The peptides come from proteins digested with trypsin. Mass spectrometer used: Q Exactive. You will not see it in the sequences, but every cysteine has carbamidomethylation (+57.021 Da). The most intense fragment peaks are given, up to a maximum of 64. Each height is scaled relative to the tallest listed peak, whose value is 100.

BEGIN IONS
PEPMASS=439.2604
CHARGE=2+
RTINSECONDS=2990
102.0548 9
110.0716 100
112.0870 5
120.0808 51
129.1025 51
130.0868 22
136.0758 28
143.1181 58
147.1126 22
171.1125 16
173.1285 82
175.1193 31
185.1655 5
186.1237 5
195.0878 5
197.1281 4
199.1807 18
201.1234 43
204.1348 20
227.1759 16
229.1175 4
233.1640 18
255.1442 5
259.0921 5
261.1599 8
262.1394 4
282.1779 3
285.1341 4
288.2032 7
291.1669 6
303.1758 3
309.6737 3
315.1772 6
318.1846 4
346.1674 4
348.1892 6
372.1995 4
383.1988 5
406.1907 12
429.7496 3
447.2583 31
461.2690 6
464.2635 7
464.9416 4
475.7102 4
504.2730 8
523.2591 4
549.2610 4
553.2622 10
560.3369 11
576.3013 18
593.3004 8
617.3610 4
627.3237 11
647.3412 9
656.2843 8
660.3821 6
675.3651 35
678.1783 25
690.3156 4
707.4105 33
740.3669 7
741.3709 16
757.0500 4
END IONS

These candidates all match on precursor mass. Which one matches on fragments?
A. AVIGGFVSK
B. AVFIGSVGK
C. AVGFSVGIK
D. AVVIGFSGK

It is B, AVFIGSVGK. Compare the matched b and y ions: 3 for A, 7 for B, 3 for C and 5 for D.

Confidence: fairly high, 95%
Peak assignments: {"143.1181": "a2", "120.0808": "Imm-F", "129.1025": "y1-H2O", "707.4105": "y7", "447.2583": "y5", "147.1126": "y1", "130.0868": "y1-NH3", "204.1348": "y2", "171.1125": "b2", "560.3369": "y6", "186.1237": "y2-H2O", "318.1846": "b3"}